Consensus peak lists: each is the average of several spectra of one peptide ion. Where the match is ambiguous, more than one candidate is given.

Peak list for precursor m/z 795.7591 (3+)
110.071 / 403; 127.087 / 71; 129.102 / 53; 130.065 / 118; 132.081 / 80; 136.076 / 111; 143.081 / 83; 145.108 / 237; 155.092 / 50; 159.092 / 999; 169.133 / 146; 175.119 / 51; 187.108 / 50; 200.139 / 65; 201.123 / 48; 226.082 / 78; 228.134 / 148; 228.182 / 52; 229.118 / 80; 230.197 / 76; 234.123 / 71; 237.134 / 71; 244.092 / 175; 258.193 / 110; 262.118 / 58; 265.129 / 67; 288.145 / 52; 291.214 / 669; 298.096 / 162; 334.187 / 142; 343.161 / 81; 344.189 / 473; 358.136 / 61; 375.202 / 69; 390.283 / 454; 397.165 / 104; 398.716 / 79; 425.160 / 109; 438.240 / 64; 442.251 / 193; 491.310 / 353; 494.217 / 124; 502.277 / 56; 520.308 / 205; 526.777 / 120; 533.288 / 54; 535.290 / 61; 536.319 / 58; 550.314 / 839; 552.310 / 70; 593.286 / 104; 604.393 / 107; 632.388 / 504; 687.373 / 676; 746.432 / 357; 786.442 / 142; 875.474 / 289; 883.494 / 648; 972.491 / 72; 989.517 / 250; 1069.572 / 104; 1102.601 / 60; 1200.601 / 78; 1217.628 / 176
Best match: [iTRAQ4plex]-INFLNENIDVWPVHC[Carbamidomethyl]VK[iTRAQ4plex]
Match confidence: 99%
Formula: C104[13C]6H169N27[15N]2O28S | Theoretical neutral mass: 2384.2555 Da | Matched intensity: 87% | Cleavages seen: 14 of 16 | Order taken from the database: N2-L4
Annotation: y1 = 291.214, y2 = 390.283, y3 = 550.314, y4 = 687.373, y4 2+ = 344.189, y5 = 786.442, y6 = 883.494, y6 2+ = 442.251, y7 = 1069.572, y7 2+ = 535.290, b1 = 258.193, b4 = 632.388, b5 = 746.432, b6 = 875.474, b7 = 989.517, b8 = 1102.601, b9 = 1217.628, y3-NH3 = 533.288, y7-NH3 2+ = 526.777, b3-NH3 = 502.277, b7-NH3 = 972.491, b9-NH3 = 1200.601, a1 = 230.197, a3 = 491.310, a4 = 604.393, LN-CO internal = 200.139, ID-CO internal = 201.123, NE-H2O internal = 226.082, LN internal = 228.134, ID internal = 229.118, NF-CO internal = 234.123, VH internal = 237.134, NE internal = 244.092, NF internal = 262.118, HC[Carbamidomethyl] internal = 298.096, PVH internal = 334.187, NID internal = 343.161, NEN internal = 358.136, NFL internal = 375.202, VHC[Carbamidomethyl] internal = 397.165, PVHC[Carbamidomethyl] internal = 494.217, PVHC[Carbamidomethyl]V internal = 593.286, H immonium = 110.071, W immonium = 159.092, whole tag = 145.108

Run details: Organism: Plasmodium falciparum. The data were collected using HCD fragmentation.